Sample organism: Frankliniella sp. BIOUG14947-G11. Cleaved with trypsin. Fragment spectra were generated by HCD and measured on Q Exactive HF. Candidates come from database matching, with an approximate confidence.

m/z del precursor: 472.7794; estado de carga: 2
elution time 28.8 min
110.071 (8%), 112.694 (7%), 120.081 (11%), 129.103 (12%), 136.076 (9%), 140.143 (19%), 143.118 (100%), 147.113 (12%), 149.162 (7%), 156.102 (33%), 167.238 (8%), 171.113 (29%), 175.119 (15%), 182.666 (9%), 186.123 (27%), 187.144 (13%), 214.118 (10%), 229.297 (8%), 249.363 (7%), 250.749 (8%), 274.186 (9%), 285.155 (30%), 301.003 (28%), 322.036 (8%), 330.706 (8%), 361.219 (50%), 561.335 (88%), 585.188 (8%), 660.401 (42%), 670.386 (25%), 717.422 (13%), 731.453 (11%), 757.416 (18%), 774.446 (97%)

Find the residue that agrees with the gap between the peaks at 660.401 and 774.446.
The spacing of 114.045 matches asparagine (N), whose residue mass is 114.043.

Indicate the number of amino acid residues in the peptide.
It contains 8 residues.

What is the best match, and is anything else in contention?
1. GLNVK(lac)SVR - fairly high

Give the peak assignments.
143.118 [a2] | 171.113 [b2] | 175.119 [y1] | 186.123 [NV-CO internal] | 214.118 [NV internal] | 274.186 [y2] | 285.155 [b3] | 330.706 [y5(2+)] | 361.219 [y3] | 561.335 [y4] | 660.401 [y5] | 757.416 [y6-NH3] | 774.446 [y6]

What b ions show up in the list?
b2 and b3.

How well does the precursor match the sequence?
m/z (calc) = 472.7798; error = -0.9 ppm.